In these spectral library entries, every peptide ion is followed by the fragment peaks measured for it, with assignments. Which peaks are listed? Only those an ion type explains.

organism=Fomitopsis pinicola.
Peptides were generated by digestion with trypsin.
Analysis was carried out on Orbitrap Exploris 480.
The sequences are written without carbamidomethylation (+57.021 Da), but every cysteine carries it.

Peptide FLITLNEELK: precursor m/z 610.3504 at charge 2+
120.081	100	imm(F)
129.101	12	y1-H2O
147.114	13	y1
233.165	92	a2
261.159	52	b2
518.275	10	y4
632.320	16	y5
745.415	16	y6
846.453	65	y7
959.548	47	y8
Assignment confidence: 99%

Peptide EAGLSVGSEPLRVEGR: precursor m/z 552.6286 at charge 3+
158.093	4	y1-NH3
159.113	11	SV-CO internal
173.092	21	a2
175.119	9	y1
183.076	22	b2-H2O
183.114	6	LS-H2O internal
187.108	6	SV internal
201.086	10	b2
201.124	6	LS internal
232.140	18	y2
258.109	16	b3
258.143	7	GLS internal
413.749	21	y7++
440.215	7	b5-H2O
521.785	8	y9++
541.787	4	y10-NH3++
550.297	90	y10++
599.831	42	y11++
634.343	6	y12-H2O++
643.347	100	y12++
699.892	10	y13++
728.401	31	y14++
809.469	15	y7-NH3
1082.562	8	y10-NH3
Assignment confidence: 99%

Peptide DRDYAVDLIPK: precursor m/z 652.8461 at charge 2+
129.102	19	y1-H2O
130.086	6	y1-NH3
136.076	5	imm(Y)
147.112	17	y1
226.155	14	y2-H2O
244.166	100	y2
255.109	3	b2-NH3
621.261	7	b5
720.326	6	b6
835.357	58	b7
920.451	3	a8
948.441	51	b8
1033.533	34	a9
1061.528	44	b9
Assignment confidence: 99%